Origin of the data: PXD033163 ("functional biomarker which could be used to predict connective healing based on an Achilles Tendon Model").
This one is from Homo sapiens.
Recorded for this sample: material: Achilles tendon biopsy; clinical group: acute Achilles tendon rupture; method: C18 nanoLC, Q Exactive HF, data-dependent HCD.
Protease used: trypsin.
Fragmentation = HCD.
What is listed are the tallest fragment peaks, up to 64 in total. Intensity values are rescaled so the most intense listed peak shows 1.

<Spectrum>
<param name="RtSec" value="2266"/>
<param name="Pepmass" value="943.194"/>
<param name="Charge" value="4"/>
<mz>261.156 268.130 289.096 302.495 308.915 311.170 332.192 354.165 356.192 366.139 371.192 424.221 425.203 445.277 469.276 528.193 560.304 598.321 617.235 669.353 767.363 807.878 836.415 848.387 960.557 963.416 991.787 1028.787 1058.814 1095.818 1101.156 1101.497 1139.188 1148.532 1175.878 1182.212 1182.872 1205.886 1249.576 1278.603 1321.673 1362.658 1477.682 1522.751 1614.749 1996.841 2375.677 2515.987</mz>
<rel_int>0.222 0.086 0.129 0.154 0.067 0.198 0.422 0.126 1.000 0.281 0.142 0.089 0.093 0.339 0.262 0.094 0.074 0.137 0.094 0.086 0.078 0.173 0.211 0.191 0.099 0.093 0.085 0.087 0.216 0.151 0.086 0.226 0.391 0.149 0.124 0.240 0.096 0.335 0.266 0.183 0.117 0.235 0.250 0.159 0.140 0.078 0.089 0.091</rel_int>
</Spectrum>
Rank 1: (+57.02)-VAQLEAQC(+57.02)QEPC(+57.02)KDTVQIHDITGKDC(+57.02)QDIANK - favoured
Neutral mass: 3768.747 Da
Fragment ions: 261.156: y2; 289.096: int. QC(+57.02); 332.192: y3; 356.192: b3; 371.192: int. QLE; 445.277: y4; 469.276: b4; 560.304: y5; 598.321: b5; 669.353: b6; 807.878: y14(2+); 848.387: y7; 963.416: y8; 991.787: y25(3+); 1101.156: y28(3+); 1101.497: y28(3+) iso1; 1148.532: y10; 1249.576: y11; 1278.603: y22(2+); 1362.658: y12; 1477.682: y13; 1614.749: y14